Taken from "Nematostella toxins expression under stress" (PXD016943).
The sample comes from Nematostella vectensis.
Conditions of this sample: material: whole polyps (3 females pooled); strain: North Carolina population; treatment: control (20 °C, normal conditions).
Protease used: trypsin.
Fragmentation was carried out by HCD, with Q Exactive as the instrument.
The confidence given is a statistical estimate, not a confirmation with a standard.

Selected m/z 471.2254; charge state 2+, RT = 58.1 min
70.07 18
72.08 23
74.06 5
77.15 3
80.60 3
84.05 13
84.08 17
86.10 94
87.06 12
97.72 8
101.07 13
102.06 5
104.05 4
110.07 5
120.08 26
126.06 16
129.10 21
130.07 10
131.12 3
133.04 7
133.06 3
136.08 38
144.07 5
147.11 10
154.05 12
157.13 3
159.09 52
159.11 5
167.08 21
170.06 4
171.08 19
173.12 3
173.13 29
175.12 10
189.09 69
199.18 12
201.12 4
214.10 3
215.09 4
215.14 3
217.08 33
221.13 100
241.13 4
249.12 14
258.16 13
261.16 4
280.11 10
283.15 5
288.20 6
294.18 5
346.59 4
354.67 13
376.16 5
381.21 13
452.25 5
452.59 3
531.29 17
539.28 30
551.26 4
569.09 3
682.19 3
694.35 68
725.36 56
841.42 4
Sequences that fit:
1) SEWSASFK, 99%
Modifications: none; Matched intensity: 35%; Bond coverage: 6 of 7; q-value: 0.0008; Neutral mass: 940.436 Da
Ion assignments:
imm. E-18 84.05
imm. K-17 84.08
imm. E 102.06
imm. F 120.08
y1-18 129.10
y1 147.11
imm. W 159.09
a2 189.09
b2 217.08
y2 294.18
y6-17^2 354.67
y3 381.21
y4 452.25
y5 539.28
y6 725.36